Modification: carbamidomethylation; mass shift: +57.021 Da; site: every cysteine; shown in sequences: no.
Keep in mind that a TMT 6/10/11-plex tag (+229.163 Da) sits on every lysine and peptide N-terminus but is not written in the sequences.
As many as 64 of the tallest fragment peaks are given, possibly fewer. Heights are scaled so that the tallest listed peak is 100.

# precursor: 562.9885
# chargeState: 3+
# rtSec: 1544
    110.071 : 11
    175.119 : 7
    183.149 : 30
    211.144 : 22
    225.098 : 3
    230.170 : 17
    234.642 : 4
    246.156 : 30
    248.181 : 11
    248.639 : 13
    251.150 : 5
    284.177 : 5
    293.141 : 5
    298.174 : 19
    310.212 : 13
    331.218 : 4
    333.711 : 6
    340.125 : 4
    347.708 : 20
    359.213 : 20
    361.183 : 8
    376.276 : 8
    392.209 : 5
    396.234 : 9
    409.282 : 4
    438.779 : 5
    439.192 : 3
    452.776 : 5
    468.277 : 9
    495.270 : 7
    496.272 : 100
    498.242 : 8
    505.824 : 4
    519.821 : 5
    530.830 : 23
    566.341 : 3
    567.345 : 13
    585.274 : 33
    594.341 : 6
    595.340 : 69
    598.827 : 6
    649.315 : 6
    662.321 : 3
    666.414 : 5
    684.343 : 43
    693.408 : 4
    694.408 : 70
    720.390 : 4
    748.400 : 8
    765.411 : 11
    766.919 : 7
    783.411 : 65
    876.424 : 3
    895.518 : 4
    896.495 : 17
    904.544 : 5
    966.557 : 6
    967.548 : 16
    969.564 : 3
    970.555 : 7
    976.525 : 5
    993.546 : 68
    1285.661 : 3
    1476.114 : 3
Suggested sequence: EHVVPIVVSHN(deam)AR [0.99]
Modified residues: deamidation on N11 | Molecular formula: C72[13C]4H124N21[15N]O21 | Monoisotopic mass: 1685.9416 Da | Explained intensity: 81% | Protein match: Cadherin domain-containing protein (CDH16, A0ABI7W4K3) | Position in protein: 739-751 | Species: Felis catus | Observed mass: 1685.944 Da | Order not fixed by the main ion series: none
What each peak is: 110.07: Imm-H | 175.12: y1+ | 183.15: internal PI-CO | 211.14: internal PI | 225.10: internal SH | 230.17: tag ion | 246.16: y2+ | 248.64: b2++ | 293.14: y5++ | 298.17: b3++ | 310.21: internal VPI | 331.22: a1+ | 340.13: internal SHN(deam) | 347.71: b4++ | 359.21: b1+ | 361.18: y3+ | 392.21: y7++ | 396.23: b5++ | 409.28: internal VVPI | 439.19: internal VSHN(deam) | 452.78: b6++ | 468.28: a2+ | 496.27: b2+ | 498.24: y4+ | 567.35: a3+ | 585.27: y5+ | 595.34: b3+ | 666.41: a4+ | 684.34: y6+ | 694.41: b4+ | 783.41: y7+ | 896.50: y8+ | 904.54: b6+ | 976.53: y9-NH3+ | 993.55: y9+

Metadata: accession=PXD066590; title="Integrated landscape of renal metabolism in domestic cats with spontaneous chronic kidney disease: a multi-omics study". Sample source (organism): Felis catus. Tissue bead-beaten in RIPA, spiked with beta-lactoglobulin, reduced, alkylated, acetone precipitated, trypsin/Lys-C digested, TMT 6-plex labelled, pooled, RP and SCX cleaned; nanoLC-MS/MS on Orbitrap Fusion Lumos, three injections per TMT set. Recorded for this sample: material: kidney medulla. Enzyme used for proteolysis: trypsin. Tandem mass spectra were obtained on Orbitrap Fusion Lumos.